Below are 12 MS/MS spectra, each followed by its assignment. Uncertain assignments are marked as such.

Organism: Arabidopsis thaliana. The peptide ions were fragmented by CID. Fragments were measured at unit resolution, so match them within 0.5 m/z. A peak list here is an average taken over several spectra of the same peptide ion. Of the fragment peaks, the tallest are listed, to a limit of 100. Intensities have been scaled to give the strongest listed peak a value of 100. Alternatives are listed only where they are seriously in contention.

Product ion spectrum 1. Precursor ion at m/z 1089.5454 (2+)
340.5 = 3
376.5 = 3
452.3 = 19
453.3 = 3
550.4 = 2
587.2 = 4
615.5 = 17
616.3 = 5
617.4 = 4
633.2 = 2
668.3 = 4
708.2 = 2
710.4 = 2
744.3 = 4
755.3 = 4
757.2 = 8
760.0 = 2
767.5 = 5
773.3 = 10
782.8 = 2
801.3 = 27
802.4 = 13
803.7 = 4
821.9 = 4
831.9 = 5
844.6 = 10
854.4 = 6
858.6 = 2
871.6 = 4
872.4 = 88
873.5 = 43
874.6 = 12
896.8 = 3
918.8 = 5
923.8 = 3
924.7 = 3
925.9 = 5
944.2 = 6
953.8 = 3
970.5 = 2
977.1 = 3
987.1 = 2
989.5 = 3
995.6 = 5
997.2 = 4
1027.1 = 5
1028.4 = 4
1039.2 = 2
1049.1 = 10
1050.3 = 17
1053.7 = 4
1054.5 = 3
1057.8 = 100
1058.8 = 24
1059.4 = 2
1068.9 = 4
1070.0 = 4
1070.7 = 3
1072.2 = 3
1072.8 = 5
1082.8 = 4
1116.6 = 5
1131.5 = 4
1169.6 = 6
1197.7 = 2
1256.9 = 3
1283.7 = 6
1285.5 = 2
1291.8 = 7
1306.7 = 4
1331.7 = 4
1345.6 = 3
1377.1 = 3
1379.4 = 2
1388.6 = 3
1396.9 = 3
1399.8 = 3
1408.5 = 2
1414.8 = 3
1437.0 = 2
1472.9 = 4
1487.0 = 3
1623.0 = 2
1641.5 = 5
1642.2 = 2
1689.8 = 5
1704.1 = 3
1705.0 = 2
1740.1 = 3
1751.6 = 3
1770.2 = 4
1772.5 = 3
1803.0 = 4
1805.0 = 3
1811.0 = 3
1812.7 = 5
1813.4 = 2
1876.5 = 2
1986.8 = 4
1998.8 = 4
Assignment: [iTRAQ8plex]-AVC[Carbamidomethyl]M[Oxidation]ISNSTSVAEVFSR
Conf.: high, 90%
Alternative assignments: none close
Chemical formula: C84[13C]7H152N25[15N]O31S2
Order not fixed by the main ion series: V2-I5, S6-S8, T9-V11, A12-R17
Assignments:
  708.2 y6
  995.6 y9
  1283.7 y12
  1803.0 y16

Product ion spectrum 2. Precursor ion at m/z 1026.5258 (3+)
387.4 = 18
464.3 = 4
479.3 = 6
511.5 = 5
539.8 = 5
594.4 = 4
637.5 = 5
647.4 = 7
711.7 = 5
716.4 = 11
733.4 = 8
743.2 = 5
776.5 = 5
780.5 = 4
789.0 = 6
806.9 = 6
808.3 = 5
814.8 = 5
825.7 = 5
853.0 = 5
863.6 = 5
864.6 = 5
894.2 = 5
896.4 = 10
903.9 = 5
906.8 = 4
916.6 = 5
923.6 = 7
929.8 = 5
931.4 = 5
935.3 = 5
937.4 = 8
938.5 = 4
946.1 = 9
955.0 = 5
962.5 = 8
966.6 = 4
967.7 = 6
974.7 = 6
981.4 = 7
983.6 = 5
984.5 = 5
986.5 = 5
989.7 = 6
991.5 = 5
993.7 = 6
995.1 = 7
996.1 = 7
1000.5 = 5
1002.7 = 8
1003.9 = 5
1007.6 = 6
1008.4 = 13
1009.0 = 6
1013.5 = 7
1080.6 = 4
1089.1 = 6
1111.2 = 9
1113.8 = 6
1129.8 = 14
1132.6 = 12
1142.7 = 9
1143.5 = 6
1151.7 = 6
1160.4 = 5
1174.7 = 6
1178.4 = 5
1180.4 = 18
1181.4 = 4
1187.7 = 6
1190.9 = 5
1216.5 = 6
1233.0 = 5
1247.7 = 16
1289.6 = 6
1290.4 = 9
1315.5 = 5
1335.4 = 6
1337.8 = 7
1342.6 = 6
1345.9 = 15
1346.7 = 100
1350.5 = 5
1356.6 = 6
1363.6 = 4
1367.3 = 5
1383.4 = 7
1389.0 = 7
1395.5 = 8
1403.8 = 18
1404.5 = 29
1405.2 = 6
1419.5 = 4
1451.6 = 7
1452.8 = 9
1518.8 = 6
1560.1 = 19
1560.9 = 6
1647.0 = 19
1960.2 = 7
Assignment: [iTRAQ8plex]-EWLPTVVGEIMSPM[Oxidation]GPASVEFIDPR
Conf.: very high, 98%
Alternative assignments: none close
Chemical formula: C132[13C]7H217N32[15N]O41S2
Protein: Uracil phosphoribosyltransferase, chloroplastic (UPP, Q9M336)
Species: Arabidopsis thaliana
Order not fixed by the main ion series: E1-L3, P4-V7, G8-I10, P13-M14, G15-A17, S18-V19, F21-I22, P24-R25
Assignments:
  387.4 y3
  647.4 y5
  716.4 y13^2
  733.4 b3
  776.5 y6
  825.7 y15^2
  946.1 b14^2
  962.5 y8
  1129.8 b7
  1142.7 b19-H2O^2
  1187.7 y11
  1403.8 b23^2
  1518.8 y14
  1560.1 b11
  1560.9 b11 13C
  1647.0 b12

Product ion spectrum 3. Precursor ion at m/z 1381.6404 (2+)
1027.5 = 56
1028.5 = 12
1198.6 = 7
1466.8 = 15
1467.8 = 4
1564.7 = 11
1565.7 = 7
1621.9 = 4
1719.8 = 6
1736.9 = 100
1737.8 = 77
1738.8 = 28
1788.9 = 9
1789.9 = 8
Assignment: [iTRAQ8plex]-IYDYDVYNDVGDPDNDPELAR
Conf.: low, 60%
Alternative assignments: other (low, 40%)
Assignments:
  1198.6 y11
  1564.7 b10
  1565.7 b10 13C
  1621.9 b11
  1719.8 b12-NH3
  1736.9 b12
  1737.8 b12 13C
  1788.9 y16
  1789.9 y16 13C

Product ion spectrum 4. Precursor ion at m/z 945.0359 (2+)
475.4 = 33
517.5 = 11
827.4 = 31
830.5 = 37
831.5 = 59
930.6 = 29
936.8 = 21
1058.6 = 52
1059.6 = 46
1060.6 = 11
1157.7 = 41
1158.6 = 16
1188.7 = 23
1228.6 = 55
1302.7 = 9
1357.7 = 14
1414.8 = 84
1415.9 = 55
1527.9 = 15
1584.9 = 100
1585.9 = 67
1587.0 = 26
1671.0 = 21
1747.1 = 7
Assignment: [iTRAQ8plex]-GIGEAVVEELATLGAR
Conf.: very high, 99%
Alternative assignments: none close
Chemical formula: C75[13C]7H141N22[15N]O27
Protein: Tropinone reductase homolog At2g29360 (SDR, Q9ZW19)
Species: Arabidopsis thaliana
Order not fixed by the main ion series: L10-A11, T12-R16
Assignments:
  475.4 b2
  517.5 y5
  830.5 y8
  831.5 b6
  930.6 b7
  936.8 precursor-NH3^2
  1058.6 y10
  1157.7 y11
  1158.6 y11 13C
  1188.7 b9
  1228.6 y12
  1357.7 y13
  1414.8 y14
  1415.9 y14 13C
  1527.9 y15

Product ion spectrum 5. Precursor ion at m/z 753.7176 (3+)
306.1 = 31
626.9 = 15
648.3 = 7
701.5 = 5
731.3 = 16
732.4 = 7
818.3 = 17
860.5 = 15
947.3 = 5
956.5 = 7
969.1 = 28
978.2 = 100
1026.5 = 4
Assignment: [iTRAQ8plex]-TLPDEFPEAHGLINDMR
Conf.: high, 90%
Alternative assignments: none close
Chemical formula: C92[13C]7H155N26[15N]O31S
Protein: Aspartate--tRNA ligase, chloroplastic/mitochondrial (At4g33760, F4JJT9)
Species: Arabidopsis thaliana
Order not fixed by the main ion series: T1-D4, P7-E8, A9-H10, G11-L12, I13-D15, M16-R17
Assignments:
  306.1 y2
  626.9 y11^2
  648.3 y5
  731.3 b4
  732.4 b4 13C
  818.3 y7
  860.5 b5
  1026.5 y9

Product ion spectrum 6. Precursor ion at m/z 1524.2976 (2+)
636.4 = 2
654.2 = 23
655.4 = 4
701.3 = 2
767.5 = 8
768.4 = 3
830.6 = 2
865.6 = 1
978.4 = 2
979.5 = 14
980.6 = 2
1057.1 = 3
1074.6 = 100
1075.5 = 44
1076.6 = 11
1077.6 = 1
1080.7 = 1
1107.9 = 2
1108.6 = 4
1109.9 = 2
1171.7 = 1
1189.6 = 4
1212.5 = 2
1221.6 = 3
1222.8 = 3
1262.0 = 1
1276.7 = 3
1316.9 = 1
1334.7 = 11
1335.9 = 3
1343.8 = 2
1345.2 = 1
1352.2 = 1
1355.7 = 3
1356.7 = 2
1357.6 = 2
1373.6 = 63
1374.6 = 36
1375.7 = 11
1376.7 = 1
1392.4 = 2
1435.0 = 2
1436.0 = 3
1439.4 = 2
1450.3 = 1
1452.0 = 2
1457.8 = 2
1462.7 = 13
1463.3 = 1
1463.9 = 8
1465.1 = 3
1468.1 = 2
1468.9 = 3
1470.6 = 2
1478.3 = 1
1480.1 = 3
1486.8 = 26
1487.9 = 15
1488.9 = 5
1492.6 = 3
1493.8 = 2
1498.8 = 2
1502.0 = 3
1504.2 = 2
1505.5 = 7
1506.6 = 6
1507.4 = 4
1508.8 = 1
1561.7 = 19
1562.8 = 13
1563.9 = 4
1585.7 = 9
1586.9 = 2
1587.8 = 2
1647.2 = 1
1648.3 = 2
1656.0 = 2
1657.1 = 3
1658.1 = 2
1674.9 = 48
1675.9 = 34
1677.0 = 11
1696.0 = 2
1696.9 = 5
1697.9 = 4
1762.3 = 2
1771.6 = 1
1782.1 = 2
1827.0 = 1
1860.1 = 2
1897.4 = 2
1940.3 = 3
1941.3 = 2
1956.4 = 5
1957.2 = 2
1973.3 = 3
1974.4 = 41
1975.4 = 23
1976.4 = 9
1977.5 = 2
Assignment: [iTRAQ8plex]-SFDLPDELLQVLPSDPFEQLDVAR
Conf.: very high, 99%
Alternative assignments: none close
Chemical formula: C131[13C]7H215N32[15N]O44
Protein: Uncharacterized protein At4g15545 (At4g15545, Q93W28)
Species: Arabidopsis thaliana
Order not fixed by the main ion series: S1-D3, P5-D6, P16-R24
Assignments:
  654.2 b3
  767.5 b4
  768.4 b4 13C
  979.5 b6
  980.6 b6 13C
  1074.6 y9
  1075.5 y9 13C
  1108.6 b7
  1189.6 y10
  1221.6 b8
  1276.7 y11
  1334.7 b9
  1335.9 b9 13C
  1355.7 y12-H2O
  1373.6 y12
  1374.6 y12 13C
  1462.7 b10
  1468.9 y13-H2O
  1486.8 y13
  1487.9 y13 13C
  1561.7 b11
  1562.8 b11 13C
  1585.7 y14
  1586.9 y14 13C
  1657.1 b12-H2O
  1658.1 b12-H2O 13C
  1674.9 b12
  1675.9 b12 13C
  1696.0 y15-H2O
  1696.9 y15-NH3
  1697.9 y15-NH3 13C

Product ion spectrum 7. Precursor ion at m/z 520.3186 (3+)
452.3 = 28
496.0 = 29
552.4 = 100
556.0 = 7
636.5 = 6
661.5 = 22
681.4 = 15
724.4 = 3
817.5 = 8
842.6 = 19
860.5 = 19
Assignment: [iTRAQ8plex]-INAGLSFTK[iTRAQ8plex]
Conf.: high, 90%
Alternative assignments: none close
Chemical formula: C57[13C]14H119N17[15N]2O19
Protein: Mitochondrial outer membrane protein porin 1 (VDAC1, Q9SRH5)
Species: Arabidopsis thaliana
Order not fixed by the main ion series: I1-S6, T8-K9
Assignments:
  552.4 y2
  681.4 y3-H2O
  842.6 b6-H2O
  860.5 b6

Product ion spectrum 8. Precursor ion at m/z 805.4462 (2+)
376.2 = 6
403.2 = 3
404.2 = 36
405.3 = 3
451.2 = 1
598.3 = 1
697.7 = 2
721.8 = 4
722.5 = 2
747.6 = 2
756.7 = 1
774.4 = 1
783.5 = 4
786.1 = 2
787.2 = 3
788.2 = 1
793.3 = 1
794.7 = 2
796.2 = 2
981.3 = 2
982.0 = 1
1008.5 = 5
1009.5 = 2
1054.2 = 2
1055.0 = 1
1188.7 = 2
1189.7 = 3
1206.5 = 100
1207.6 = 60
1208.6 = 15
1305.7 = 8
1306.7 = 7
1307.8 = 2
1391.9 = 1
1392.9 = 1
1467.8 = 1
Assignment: [iTRAQ8plex]-VPTPTNSYTGIR
Conf.: high, 90%
Alternative assignments: none close
Chemical formula: C64[13C]7H116N19[15N]O22
Protein: Catalase-3 (CAT3, Q42547)
Species: Arabidopsis thaliana
Order not fixed by the main ion series: P2-T3, P4-R12
Assignments:
  376.2 a1
  404.2 b1
  405.3 b1 13C
  1008.5 y9
  1009.5 y9 13C
  1188.7 y11-H2O
  1189.7 y11-NH3
  1206.5 y11
  1207.6 y11 13C
  1305.7 b10-NH3
  1306.7 b10-NH3 13C

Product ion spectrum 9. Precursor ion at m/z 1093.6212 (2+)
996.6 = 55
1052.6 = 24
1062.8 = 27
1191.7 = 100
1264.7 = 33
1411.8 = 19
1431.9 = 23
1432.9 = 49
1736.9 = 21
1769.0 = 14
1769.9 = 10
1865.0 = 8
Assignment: [iTRAQ8plex]-EYGLIDGVIM[Oxidation]NPLK[iTRAQ8plex]
Conf.: high, 90%
Alternative assignments: none close
Chemical formula: C85[13C]14H164N22[15N]2O28S
Protein: ATP-dependent Clp protease proteolytic subunit 5, chloroplastic (CLPP5, Q9S834)
Species: Arabidopsis thaliana
Order not fixed by the main ion series: E1-D6, V8-I9, N11-K14
Assignments:
  1052.6 b7
  1191.7 y8
  1264.7 b9
  1411.8 b10

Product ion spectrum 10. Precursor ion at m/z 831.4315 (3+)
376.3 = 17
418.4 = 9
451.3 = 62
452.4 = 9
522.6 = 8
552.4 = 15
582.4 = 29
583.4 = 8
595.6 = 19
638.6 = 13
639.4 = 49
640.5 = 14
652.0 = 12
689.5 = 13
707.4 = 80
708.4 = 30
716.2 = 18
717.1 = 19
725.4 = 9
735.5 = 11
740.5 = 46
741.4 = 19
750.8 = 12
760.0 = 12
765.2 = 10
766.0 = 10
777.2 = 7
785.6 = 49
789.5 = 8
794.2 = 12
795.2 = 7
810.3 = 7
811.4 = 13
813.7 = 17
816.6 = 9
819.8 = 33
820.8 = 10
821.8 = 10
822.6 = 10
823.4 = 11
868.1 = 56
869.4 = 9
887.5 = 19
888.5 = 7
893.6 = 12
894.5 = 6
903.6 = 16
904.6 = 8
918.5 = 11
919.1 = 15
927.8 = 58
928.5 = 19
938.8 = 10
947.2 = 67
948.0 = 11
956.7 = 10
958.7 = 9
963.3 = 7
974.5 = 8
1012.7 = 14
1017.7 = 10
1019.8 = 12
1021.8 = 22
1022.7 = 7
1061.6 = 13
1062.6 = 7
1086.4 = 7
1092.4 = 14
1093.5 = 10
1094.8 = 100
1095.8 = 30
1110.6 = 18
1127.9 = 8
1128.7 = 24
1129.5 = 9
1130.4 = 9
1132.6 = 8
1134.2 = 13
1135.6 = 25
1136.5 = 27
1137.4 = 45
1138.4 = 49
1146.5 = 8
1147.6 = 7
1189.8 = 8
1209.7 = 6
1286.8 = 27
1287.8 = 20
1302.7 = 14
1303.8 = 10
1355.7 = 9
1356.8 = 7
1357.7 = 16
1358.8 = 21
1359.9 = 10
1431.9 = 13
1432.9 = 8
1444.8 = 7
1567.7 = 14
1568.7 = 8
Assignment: [iTRAQ8plex]-SDSLPVNDGLESSFTGMK[iTRAQ8plex]
Conf.: very high, 99%
Alternative assignments: none close
Chemical formula: C93[13C]14H174N26[15N]2O37S
Protein: Eukaryotic translation initiation factor 2 subunit beta (EIF2B, Q41969)
Species: Arabidopsis thaliana
Order not fixed by the main ion series: S1-L4, P5-V6
Assignments:
  451.3 y1
  452.4 y1 13C
  582.4 y2
  583.4 y2 13C
  595.6 b9^2
  639.4 y3
  640.5 y3 13C
  652.0 b10^2
  707.4 b4
  708.4 b4 13C
  740.5 y4
  741.4 y4 13C
  760.0 b12^2
  868.1 b14-H2O^2
  887.5 y5
  888.5 y5 13C
  893.6 y14^2
  903.6 b6
  904.6 b6 13C
  918.5 b15-H2O^2
  927.8 b15^2
  947.2 b16-H2O^2
  974.5 y6
  1012.7 b17-H2O^2
  1017.7 b7
  1021.8 b17^2
  1061.6 y7
  1062.6 y7 13C
  1132.6 b8
  1189.8 b9
  1302.7 b10
  1431.9 b11
  1432.9 b11 13C

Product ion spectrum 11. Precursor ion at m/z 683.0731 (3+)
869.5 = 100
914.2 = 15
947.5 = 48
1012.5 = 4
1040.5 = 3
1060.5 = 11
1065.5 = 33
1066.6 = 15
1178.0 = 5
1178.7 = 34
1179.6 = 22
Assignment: [iTRAQ8plex]-LGSYALVGLPASYK[iTRAQ8plex]
Conf.: low, 60%
Alternative assignments: other (low, 40%)
Assignments:
  869.5 y5
  1065.5 b8
  1066.6 b8 13C
  1178.7 b9
  1179.6 b9 13C

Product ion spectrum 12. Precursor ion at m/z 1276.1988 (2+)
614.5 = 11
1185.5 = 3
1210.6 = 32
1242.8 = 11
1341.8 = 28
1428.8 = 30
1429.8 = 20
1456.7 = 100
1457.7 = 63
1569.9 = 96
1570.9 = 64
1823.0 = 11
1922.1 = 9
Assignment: [iTRAQ8plex]-NVLVETYFADIPAEAYK[iTRAQ8plex]
Conf.: high, 90%
Alternative assignments: none close
Chemical formula: C105[13C]14H183N25[15N]2O34
Order not fixed by the main ion series: N1-Y7, F8-A9, P12-K17
Assignments:
  614.5 y2 or b3-NH3
  1210.6 y8
  1242.8 a8
  1341.8 b9
  1428.8 y10
  1429.8 y10 13C
  1456.7 b10
  1457.7 b10 13C
  1569.9 b11
  1570.9 b11 13C